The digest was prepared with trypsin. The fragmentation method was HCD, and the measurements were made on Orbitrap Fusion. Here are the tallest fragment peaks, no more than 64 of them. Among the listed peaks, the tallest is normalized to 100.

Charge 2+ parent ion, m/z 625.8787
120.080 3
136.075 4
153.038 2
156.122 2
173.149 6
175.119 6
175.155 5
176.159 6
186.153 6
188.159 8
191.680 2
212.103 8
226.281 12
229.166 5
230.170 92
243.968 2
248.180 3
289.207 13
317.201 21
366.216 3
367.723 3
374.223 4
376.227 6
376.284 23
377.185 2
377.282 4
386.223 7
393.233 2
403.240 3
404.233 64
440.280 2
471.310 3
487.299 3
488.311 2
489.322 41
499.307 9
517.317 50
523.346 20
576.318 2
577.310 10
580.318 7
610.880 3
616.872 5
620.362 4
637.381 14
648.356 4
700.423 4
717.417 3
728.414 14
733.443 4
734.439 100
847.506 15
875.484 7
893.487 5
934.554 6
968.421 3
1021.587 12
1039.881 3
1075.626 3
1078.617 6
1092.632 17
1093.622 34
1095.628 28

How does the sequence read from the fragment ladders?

In neutral form, the 2+ precursor at m/z 625.8787 has a mass of 1249.743 Da.

y ladder from the C-terminus, baseline water + proton = 19.018:
y2 523.346: +504.328 = possibly F + K(+229.16)
y3 637.381: +114.035 = N
y4 734.439: +97.058 = P
y6 934.554: +200.115 = possibly L/I + S, or T + V
Last y -> MH+ (whole peptide): 316.20 = S with the terminal +229.16

The b ladder begins at 1.007 (a proton) and is read from the N-terminus:
b1 317.201: +316.194 = S with the terminal +229.16
b2 404.233: +87.032 = S
b3 517.317: +113.084 = L/I
b5 728.414: +211.097 = possibly N + P
b6 875.484: +147.070 = F
MH+ less water exceeds the last b ion by 357.26, corresponding to K(+229.16)

Calculated mass 1249.744 Da; matched peptide (+229.16)-SSLPNFK(+229.16). Note that the steps do not separate L from I.

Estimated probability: 99%
Labelled peaks:
523.346  y2
637.381  y3
734.439  y4
367.723  y4++
934.554  y6
317.201  b1
404.233  b2
517.317  b3
728.414  b5
875.484  b6
620.362  y3-NH3
717.417  y4-NH3
386.223  b2-H2O
499.307  b3-H2O
289.207  a1
489.322  a3
616.872  prec-H2O++
212.103  internal-PN
120.080  imm. F
230.170  tag ion